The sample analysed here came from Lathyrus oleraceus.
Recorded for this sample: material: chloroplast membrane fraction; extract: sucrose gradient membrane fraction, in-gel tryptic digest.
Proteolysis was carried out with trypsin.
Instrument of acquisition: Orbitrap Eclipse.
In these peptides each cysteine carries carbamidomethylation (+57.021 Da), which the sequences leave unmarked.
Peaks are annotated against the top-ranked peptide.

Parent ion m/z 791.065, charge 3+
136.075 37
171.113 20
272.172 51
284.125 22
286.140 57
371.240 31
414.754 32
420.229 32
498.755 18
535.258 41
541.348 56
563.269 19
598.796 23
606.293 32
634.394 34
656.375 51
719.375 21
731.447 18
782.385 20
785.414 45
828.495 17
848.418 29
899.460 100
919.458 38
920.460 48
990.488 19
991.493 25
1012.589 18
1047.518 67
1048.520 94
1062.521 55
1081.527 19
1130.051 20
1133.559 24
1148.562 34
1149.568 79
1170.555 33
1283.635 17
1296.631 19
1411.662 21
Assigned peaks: 272.172 is y2, 371.240 is y3, 541.348 is y5, 656.375 is y6, 785.414 is y7, 899.460 is y8, 1062.521 is y9, 1133.559 is y10, 284.125 is internal PDA, 286.140 is internal DGL, 136.075 is immonium Y
Best candidate: IPDALKTPTGDEAYNEDGLVPR
Confidence in the match: high
Also possible: none found
Formula: C103H163N27O37 | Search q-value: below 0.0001